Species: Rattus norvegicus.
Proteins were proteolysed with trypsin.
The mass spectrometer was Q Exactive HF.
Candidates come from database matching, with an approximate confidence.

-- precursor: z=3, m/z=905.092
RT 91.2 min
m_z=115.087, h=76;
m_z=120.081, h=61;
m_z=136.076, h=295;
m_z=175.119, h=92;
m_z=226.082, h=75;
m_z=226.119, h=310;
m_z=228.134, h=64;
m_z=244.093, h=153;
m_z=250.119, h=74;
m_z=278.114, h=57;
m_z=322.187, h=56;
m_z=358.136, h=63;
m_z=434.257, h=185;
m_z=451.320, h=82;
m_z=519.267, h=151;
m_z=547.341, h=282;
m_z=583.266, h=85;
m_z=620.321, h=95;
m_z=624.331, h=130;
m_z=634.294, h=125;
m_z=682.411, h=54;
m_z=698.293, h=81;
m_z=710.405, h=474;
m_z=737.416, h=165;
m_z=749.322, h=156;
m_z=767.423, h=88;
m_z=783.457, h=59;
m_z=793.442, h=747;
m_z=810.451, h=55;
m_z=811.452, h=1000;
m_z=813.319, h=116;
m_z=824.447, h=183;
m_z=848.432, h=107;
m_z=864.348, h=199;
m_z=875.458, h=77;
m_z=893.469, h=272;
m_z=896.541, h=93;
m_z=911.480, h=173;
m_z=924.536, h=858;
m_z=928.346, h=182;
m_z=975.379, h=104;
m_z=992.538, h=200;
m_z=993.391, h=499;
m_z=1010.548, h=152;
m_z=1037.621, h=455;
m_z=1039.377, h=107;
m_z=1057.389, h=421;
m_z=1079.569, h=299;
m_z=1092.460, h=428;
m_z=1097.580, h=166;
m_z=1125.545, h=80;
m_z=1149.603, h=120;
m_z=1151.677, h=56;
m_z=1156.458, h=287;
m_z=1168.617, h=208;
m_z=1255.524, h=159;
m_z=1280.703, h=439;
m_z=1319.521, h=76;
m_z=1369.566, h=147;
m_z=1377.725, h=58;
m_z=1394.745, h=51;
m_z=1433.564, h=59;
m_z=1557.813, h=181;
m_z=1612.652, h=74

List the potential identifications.
[+304.2071]-ELYTLLNENYVEDDDNM[+15.9949]FR (high, 99%)

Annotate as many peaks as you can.
175.119 (y1), 322.187 (y2), 583.266 (y4), 698.293 (y5), 813.319 (y6), 928.346 (y7), 1057.389 (y8), 1156.458 (y9), 1319.521 (y10), 1433.564 (y11), 434.257 (b1), 547.341 (b2), 710.405 (b3), 811.452 (b4), 924.536 (b5), 1037.621 (b6), 1280.703 (b8), 1394.745 (b9), 1557.813 (b10), 519.267 (y4-CH4SO), 634.294 (y5-CH4SO), 749.322 (y6-CH4SO), 864.348 (y7-CH4SO), 993.391 (y8-CH4SO), 1039.377 (y8-H2O), 1092.460 (y9-CH4SO), 1255.524 (y10-CH4SO), 1369.566 (y11-CH4SO), 1612.652 (y13-CH4SO), 793.442 (b4-H2O), 1377.725 (b9-NH3), 682.411 (a3), 783.457 (a4), 896.541 (a5), 226.082 (int(NE-H2O)), 228.134 (int(LN)), 244.093 (int(NE)), 250.119 (int(NY-CO)), 278.114 (int(NY)), 358.136 (int(NEN)), 120.081 (immonium F), 136.076 (immonium Y)